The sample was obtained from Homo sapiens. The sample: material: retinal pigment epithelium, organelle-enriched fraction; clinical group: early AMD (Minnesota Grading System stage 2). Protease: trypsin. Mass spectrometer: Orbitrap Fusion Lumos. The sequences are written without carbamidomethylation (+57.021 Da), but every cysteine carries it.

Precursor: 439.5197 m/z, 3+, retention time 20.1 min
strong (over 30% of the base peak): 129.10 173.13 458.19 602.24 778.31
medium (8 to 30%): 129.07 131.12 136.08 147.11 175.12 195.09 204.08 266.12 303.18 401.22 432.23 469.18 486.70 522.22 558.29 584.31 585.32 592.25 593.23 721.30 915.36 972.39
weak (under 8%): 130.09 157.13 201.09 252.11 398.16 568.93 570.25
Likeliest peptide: LCAGHGECEAGR
Confidence in the match: firm
Alternative assignments: none
Modified residues: only the fixed ones | Precursor mass error: -1.9 ppm | Explained intensity: 57% | From protein: Integrin beta-8 (ITGB8, P26012) | Species: Homo sapiens | Observed mass: 1315.537 Da | Cleavage: one end was not made by the enzyme | Order taken from the database: A10-G11
Interpreted peaks:
129.07	int(AG)
175.12	y1
195.09	int(GH)
201.09	int(EA)
252.11	int(GHG)
266.12	int(AGH)
303.18	y3
432.23	y4
458.19	y8²⁺
486.70	y9²⁺
522.22	y10²⁺
592.25	y5
593.23	y11-H2O²⁺
602.24	y11²⁺
721.30	y6
778.31	y7
915.36	y8
972.39	y9